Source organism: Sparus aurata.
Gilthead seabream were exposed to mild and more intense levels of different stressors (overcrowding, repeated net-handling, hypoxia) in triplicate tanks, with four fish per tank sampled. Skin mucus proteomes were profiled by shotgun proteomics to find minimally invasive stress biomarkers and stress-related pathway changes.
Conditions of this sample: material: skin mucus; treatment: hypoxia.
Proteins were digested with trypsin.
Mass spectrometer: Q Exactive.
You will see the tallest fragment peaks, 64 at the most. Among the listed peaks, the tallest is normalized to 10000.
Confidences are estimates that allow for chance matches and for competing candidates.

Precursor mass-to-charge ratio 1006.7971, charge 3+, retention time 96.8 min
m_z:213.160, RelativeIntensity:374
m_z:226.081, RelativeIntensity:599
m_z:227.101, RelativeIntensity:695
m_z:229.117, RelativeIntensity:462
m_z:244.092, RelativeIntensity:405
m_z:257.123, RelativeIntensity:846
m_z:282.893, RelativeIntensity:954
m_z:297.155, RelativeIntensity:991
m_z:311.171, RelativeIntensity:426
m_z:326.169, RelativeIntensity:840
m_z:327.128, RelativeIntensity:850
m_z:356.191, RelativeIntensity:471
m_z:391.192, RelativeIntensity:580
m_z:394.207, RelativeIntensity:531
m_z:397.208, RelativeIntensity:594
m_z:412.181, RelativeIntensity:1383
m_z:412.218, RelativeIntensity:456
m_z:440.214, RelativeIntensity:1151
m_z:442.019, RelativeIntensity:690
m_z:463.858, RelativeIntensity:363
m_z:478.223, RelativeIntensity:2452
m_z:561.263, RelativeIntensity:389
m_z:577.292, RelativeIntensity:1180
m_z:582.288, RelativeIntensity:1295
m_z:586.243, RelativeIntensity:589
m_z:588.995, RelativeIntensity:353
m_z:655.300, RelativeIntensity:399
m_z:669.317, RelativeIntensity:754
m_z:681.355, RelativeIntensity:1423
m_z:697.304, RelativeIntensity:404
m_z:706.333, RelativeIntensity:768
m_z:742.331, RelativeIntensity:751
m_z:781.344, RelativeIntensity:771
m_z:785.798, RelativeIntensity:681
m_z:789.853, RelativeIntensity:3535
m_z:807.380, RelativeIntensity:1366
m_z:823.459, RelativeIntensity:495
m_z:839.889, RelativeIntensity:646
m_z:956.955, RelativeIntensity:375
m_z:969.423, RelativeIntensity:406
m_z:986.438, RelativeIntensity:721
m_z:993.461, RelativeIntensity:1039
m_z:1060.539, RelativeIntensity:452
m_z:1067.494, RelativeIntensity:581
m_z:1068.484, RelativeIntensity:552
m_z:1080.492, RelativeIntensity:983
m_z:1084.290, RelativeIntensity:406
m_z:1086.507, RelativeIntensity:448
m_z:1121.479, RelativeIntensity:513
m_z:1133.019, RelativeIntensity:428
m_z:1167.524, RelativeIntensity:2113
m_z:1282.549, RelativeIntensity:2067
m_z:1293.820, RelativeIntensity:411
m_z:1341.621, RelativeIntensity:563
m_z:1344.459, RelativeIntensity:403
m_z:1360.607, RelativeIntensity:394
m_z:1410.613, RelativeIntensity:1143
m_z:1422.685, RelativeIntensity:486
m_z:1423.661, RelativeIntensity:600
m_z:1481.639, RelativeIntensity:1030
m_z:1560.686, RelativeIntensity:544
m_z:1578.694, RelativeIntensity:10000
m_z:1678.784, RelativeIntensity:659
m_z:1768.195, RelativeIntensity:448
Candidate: ENTINTSPEVAGQVPAQDSSWTEVSSER (very likely)
PTMs: none | Intensity explained: 76% | Bonds covered: 15 of 27 | Source protein: 2',5'-phosphodiesterase 12 (PDE12, A0A671XWA7) | Location: 184-211 | Observed mass: 3017.369 Da | Stretches of unproven order: E1-N2, T3-E9, V10-Q13, S26-R28
Ions assigned: 226.08 (b2-H2O) | 227.10 (internal-PE) | 229.12 (internal-EV) | 244.09 (b2) | 257.12 (internal-AGQ) | 297.16 (internal-PAQ) | 326.17 (internal-PEV) | 327.13 (b3-H2O) | 356.19 (internal-VAGQ) | 391.19 (y3) | 397.21 (internal-PEVA) | 412.18 (internal-PAQD) | 440.21 (b4-H2O) | 478.22 (y4) | 577.29 (y5) | 582.29 (internal-PEVAGQ) | 586.24 (internal-PAQDSS) | 655.30 (b6-H2O) | 706.33 (y6) | 742.33 (b7-H2O) | 781.34 (y14-NH3^2+) | 789.85 (y14^2+) | 807.38 (y7) | 986.44 (b9) | 993.46 (y8) | 1067.49 (b10-H2O) | 1068.48 (b10-NH3) | 1080.49 (y9) | 1167.52 (y10) | 1282.55 (y11) | 1341.62 (b13) | 1410.61 (y12) | 1422.69 (b14-H2O) | 1423.66 (b14-NH3) | 1481.64 (y13) | 1560.69 (y14-H2O) | 1578.69 (y14)